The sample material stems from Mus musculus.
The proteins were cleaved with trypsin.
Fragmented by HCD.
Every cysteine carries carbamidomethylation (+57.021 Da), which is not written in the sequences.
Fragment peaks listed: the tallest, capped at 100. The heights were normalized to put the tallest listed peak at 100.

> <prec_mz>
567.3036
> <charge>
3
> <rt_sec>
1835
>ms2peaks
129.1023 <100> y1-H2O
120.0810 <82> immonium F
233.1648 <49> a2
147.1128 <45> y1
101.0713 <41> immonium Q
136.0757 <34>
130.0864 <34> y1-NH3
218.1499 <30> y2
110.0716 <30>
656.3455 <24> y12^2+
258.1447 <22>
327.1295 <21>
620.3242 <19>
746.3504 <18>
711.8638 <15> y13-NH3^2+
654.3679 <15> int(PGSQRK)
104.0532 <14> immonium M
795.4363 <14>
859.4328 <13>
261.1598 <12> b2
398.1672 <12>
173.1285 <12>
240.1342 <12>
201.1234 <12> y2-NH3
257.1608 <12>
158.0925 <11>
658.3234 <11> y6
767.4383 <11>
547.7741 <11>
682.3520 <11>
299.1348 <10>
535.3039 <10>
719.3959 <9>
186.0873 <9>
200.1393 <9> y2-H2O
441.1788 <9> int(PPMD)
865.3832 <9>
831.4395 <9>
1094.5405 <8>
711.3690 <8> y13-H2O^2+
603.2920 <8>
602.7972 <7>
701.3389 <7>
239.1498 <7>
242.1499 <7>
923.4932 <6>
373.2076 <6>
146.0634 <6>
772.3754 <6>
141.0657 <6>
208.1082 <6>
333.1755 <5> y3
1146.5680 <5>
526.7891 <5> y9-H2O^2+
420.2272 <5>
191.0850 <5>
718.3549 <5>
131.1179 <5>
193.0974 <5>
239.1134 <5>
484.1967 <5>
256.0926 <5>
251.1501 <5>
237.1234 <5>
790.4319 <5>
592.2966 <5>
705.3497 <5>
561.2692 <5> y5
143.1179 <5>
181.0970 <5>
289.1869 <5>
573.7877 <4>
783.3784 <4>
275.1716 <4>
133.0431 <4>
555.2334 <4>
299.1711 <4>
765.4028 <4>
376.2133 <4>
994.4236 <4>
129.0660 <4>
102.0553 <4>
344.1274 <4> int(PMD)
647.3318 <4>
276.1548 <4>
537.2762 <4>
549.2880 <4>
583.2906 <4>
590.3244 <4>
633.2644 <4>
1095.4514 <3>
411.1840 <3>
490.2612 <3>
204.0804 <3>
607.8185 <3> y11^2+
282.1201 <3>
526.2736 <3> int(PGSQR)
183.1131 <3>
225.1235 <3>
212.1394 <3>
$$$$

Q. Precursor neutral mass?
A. The m/z less the proton mass (1.00728), all multiplied by 3, is 1698.889 Da.

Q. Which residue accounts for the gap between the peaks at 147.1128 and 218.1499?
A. The residue mass of alanine (A) is 71.0371, which matches the gap of 71.0371.

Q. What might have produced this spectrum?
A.
- FLQPGSQRKPPMDAK: 99%
Probably co-isolated: NAIHTYTQAGSHMAAK [z=3] - 186.0873 b2, 289.1869 y3, 299.1711 b3, 420.2272 y4, 537.2762 b5, 701.3389 y7, 772.3754 y8